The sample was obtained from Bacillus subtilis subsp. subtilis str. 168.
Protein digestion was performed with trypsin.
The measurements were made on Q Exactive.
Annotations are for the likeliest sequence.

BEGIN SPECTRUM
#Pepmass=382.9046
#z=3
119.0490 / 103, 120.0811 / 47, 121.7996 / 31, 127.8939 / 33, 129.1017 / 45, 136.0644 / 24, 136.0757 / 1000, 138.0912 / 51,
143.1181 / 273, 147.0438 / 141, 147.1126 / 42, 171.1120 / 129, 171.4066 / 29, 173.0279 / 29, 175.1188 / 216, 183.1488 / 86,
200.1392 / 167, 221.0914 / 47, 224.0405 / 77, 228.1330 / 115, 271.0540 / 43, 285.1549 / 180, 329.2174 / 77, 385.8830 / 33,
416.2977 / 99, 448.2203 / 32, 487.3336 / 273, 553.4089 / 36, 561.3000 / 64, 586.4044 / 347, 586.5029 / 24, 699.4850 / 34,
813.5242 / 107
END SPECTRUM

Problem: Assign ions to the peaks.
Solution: 175.1188 y1+, 416.2977 y3+, 487.3336 y4+, 586.4044 y5+, 699.4850 y6+, 813.5242 y7+, 221.0914 b2+, 448.2203 b4+, 561.3000 b5+, 200.1392 y3-NH3++, 143.1181 int GI-CO, 171.1120 int GI, 228.1330 int IN, 285.1549 int GIN, 136.0757 imm Y

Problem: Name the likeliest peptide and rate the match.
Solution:
#1 YGINIVAIKR [99%]

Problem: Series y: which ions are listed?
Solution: y1, y3, y4, y5, y6 and y7.

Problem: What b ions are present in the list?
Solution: b2, b4 and b5.

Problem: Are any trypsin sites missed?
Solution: No cut occurred after K9, so the count is 1.

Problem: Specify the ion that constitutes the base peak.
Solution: The peak at m/z 136.0757 is the ion imm Y, which here means the immonium ion of tyrosine.